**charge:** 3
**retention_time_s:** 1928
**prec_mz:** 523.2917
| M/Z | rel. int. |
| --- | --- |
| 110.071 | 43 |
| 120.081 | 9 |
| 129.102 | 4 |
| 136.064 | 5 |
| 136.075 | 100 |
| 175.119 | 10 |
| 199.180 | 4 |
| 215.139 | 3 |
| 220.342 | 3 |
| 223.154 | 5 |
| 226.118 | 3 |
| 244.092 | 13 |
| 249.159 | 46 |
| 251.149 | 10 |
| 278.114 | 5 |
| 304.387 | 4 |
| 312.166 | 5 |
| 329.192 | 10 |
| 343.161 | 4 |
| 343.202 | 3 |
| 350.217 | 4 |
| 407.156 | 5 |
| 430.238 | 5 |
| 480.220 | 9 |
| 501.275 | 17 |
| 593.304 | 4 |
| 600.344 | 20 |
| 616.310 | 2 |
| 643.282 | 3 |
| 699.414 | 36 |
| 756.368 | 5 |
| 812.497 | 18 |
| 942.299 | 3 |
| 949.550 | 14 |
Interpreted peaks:
175.119 y_1+ +R
329.192 y_3+ +PG
430.238 y_4+ +T
501.275 y_5+ +A
600.344 y_6+ +V
699.414 y_7+ +V
350.217 y_7++
812.497 y_8+ +I
949.550 y_9+ +H
756.368 b_6+
312.166 y_3-NH3+
249.159 a_2+
223.154 int. HI-CO
244.092 int. NE
251.149 int. HI
278.114 int. YN
343.161 int. NEV
407.156 int. YNE
480.220 int. NEVH
110.071 imm H
136.075 imm Y
Best candidate: LYNEVHIVVATPGR (prob. 99%)
Matched intensity: 89% | Backbone bonds with an ion: 8 of 13 | Source protein: Helicase ATP-binding domain-containing protein (PCOR1329_LOCUS14244, A0ABN9QR87) | Neutral mass: 1566.853 Da | Order not shown by the fragments: L1-V5, P12-G13

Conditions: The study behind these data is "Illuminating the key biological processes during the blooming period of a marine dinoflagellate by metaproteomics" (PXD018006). Organism of origin: Prorocentrum donghaiense. Recorded for this sample: material: cells (field phytoplankton); setting: coastal sea, dinoflagellate bloom area; extract: tryptic peptides, high-pH reversed-phase fraction. The proteins were cleaved with trypsin. Acquired on Q Exactive HF with HCD.